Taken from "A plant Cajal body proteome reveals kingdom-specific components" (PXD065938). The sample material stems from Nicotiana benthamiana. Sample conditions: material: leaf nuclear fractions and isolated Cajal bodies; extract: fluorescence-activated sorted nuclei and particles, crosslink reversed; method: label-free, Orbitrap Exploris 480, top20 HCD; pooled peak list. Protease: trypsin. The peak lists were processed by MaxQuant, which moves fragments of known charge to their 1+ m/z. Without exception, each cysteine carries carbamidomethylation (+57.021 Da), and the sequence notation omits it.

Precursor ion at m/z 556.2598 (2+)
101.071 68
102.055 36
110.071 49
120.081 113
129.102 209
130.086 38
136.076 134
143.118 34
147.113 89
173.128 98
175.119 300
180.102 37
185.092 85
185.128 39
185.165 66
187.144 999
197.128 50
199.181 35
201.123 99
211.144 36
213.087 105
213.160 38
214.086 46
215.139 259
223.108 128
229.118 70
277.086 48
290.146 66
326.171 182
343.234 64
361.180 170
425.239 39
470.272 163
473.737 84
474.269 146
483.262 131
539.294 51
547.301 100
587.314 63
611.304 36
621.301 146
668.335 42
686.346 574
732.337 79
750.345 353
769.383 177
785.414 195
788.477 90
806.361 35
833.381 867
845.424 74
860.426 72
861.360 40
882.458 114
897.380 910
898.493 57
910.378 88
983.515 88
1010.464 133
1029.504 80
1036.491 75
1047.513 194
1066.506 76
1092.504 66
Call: TLM(ox)EM(ox)LADR
Posterior probability: 0.99
Other possibilities: n/a
Modifications: oxidation on M3 and oxidation on M5 | Molecular formula: C44H78N12O17S2 | Cleavages seen: 8 of 8 | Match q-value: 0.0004 | Precursor neutral mass: 1110.505 Da | Residues whose order the peaks leave open: none
Ion assignments: {"187.144": "a2", "897.380": "y7", "833.381": "y7-CH4SO", "686.346": "y6-CH4SO", "750.345": "y6", "175.119": "y1", "215.139": "b2", "361.180": "y3", "474.269": "y4", "621.301": "y5", "1010.464": "y8", "732.337": "y6-H2O", "290.146": "y2", "197.128": "b2-H2O", "102.055": "Imm-E"}